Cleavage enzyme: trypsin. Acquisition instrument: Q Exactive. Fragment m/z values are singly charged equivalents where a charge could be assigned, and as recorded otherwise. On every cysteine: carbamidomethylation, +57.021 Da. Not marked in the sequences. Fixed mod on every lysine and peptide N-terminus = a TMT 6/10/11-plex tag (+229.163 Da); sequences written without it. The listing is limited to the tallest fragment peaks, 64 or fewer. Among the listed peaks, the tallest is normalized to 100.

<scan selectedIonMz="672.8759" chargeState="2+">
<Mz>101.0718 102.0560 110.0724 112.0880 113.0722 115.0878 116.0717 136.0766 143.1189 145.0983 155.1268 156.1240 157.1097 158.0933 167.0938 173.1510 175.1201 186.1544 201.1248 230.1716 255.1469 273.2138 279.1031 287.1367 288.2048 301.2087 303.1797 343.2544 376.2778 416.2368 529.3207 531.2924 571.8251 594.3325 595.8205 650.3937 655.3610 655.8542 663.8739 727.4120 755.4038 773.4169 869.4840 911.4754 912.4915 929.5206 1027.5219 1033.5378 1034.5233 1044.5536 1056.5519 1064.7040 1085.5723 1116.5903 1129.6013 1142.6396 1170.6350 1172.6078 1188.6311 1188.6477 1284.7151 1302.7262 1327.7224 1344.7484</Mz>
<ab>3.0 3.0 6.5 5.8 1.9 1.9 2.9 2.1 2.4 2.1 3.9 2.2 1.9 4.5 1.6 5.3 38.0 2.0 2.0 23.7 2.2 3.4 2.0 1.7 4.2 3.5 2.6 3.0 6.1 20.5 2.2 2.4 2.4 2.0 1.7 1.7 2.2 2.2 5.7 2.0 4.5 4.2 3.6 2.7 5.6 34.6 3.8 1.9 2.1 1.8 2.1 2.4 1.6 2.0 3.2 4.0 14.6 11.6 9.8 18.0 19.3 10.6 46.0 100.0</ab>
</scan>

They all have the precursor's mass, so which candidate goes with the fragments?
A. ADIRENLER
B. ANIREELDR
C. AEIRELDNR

A: ADIRENLER.

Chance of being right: 99%
Fragment ions:
y1 +R 175.12
y4 +NLE 531.29
y7 +IRE 929.52
y8 +D 1044.55
b1 +A 301.21
b2 +D 416.24
b3 +I 529.32
b8 1170.64
y1-H2O 157.11
y1-NH3 158.09
y2-NH3 287.14
y7-NH3 912.49
y8-NH3 1027.52
b6-NH3 911.48
a1 273.21
a8 1142.64
prec-H2O++ 663.87
prec 1344.75
immonium E 102.06
immonium R-NH3 112.09
cleaved tag 230.17